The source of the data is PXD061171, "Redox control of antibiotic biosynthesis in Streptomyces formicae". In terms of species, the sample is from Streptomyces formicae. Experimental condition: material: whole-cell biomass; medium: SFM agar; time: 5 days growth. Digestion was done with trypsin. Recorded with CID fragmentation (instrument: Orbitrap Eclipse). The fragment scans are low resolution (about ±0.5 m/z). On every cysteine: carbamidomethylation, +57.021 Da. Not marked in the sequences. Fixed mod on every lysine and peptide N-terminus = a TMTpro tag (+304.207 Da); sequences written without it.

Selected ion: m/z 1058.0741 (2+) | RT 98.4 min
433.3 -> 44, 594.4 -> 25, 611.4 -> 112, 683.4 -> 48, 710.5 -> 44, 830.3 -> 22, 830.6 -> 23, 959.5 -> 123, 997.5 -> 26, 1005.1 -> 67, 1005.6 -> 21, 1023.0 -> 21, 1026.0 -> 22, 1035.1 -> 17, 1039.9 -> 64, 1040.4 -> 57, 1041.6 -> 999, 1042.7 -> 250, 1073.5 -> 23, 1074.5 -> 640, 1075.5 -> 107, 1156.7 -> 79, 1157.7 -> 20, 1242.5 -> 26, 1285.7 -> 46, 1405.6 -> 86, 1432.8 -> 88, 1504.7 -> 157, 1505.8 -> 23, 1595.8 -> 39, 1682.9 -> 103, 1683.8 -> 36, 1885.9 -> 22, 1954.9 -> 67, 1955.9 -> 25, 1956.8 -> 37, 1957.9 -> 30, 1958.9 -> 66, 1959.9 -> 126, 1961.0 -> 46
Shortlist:
- QSYFEDPAYVPLLLR [high]
Modifications: only the fixed ones
Monoisotopic mass: 2114.1373 Da
Error: -1.7 ppm
Share of listed intensity explained: 80%
Bond coverage: 9 of 14
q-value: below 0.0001
Protein match: Monomeric sarcosine oxidase (soxA, A0A291Q364)
Species: Streptomyces formicae
Order not fixed by the main ion series: P7-A8, P11-R15
Fragment assignments:
- y(5)+, 611.4
- y(6)+ +V, 710.5
- y(9)+ +PAY, 1041.6
- y(10)+ +D, 1156.7
- y(11)+ +E, 1285.7
- y(12)+ +F, 1432.8
- y(13)+ +Y, 1595.8
- y(14)+ +S, 1682.9
- b(1)+ +Q, 433.3
- b(3)+ +SY, 683.4
- b(4)+ +F, 830.6
- b(5)+ +E, 959.5
- b(6)+ +D, 1074.5
- b(8)+ +PA, 1242.5
- b(9)+ +Y, 1405.6
- b(10)+ +V, 1504.7
- y(5)-NH3+, 594.4
- y(9)+ isotope, 1042.7
- b(6)+ isotope, 1075.5
- y(10)+ isotope, 1157.7
- b(10)+ isotope, 1505.8
- y(14)+ isotope, 1683.8